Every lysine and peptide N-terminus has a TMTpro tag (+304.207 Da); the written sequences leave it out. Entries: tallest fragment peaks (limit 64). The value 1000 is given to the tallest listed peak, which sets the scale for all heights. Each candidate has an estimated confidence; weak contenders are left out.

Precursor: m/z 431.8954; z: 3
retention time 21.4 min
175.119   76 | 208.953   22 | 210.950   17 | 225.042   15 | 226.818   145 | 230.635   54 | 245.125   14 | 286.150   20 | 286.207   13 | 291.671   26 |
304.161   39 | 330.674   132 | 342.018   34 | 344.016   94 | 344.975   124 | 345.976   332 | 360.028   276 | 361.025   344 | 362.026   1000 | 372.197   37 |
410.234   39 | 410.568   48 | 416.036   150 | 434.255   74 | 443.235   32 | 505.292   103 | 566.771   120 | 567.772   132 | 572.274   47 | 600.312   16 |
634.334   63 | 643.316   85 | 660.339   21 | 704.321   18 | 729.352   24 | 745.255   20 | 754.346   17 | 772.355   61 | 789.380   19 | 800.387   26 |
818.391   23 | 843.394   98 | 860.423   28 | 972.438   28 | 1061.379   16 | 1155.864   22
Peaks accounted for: y1 +R = 175.12 | y2 +E = 304.16 | y3++ +R = 230.64 | y5 +AE = 660.34 | y5++ = 330.67 | y6 +E = 789.38 | y7 +A = 860.42 | b1 +E = 434.26 | b2 +A = 505.29 | b3 +E = 634.33 | y2-H2O = 286.15 | y3-NH3 = 443.24 | y4-NH3 = 572.27 | y5-NH3 = 643.32 | y6-NH3 = 772.36 | y7-NH3 = 843.39
Peptide candidates:
1. EAEAERER	0.99
PTMs: only the fixed ones
Chemical formula: C46[13C]7H89N15[15N]2O20
Monoisotopic mass: 1292.6645 Da
Precursor mass error: -0.1 ppm
Matched intensity: 23%
Bonds covered: 6 of 7
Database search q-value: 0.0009
Protein match: Band 7 protein (Bd2304, Q6MKS9)
Species: Bdellovibrio bacteriovorus
Order taken from the database: A4-E5

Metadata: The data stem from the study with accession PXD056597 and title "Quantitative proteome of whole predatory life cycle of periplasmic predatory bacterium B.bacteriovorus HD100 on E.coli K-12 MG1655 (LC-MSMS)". The sample was obtained from Bdellovibrio bacteriovorus HD100. Sample details: strain: HD100 and K-12 MG1655; material: cell pellet; genotype: wild type; medium: Ca/HEPES buffer. Proteins were proteolysed with trypsin. What were the spectra measured on? Orbitrap Fusion Lumos.